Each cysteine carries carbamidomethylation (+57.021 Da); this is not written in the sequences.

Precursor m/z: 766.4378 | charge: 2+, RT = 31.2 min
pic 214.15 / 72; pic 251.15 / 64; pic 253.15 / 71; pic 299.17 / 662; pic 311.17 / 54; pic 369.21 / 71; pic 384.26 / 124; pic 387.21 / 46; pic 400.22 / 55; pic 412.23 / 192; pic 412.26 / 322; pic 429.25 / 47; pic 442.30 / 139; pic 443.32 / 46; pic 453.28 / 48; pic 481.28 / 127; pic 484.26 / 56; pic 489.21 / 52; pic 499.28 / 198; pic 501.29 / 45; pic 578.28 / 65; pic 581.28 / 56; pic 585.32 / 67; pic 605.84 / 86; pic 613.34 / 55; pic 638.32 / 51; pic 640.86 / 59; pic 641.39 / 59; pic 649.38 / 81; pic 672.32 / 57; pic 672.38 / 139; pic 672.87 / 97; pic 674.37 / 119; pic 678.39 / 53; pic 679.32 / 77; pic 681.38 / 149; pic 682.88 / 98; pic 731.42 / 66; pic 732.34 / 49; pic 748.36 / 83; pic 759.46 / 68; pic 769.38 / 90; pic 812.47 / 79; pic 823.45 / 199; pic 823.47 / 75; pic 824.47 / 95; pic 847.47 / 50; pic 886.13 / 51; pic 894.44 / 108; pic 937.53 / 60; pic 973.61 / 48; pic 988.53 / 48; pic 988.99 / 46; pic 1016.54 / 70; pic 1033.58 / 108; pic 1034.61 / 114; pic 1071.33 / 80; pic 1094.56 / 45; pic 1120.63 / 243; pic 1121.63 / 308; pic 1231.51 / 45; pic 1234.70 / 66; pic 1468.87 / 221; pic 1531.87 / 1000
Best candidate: AVQISPLPHM(ox)PVVK
Conf.: 0.90
Could also be: none in contention
Modifications: oxidation on M10 | Elemental formula: C70H118N18O18S | Theoretical neutral mass: 1530.8592 Da | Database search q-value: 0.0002 | Source protein: Succinate dehydrogenase iron-sulfur subunit (CCNA_03641, A0A0H3CC40) | Protein positions: 111-124 | Order not fixed by the main ion series: A1-V2, P6-L7, P8-M10, P11-K14
Annotation: y4 442.30; y7 823.45; y7++ 412.23; y9 1033.58; y10 1120.63; y12++ 681.38; b3 299.17; b4 412.26; b5 499.28; y12-CH4SO++ 649.38; y12-H2O++ 672.38; y12-NH3++ 672.87; b5-H2O 481.28; prec 1531.87; y10 isotope 1121.63

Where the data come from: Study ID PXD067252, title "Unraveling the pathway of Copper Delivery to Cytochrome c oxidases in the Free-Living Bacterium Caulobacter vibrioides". Sample organism: Caulobacter vibrioides NA1000. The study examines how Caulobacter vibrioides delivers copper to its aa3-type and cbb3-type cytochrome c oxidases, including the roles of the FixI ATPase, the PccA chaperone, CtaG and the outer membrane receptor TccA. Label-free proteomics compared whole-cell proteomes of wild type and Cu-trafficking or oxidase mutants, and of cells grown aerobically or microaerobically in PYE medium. The sample: strain: NA1000; material: whole cells. Digest: trypsin. These spectra were measured on timsTOF Pro.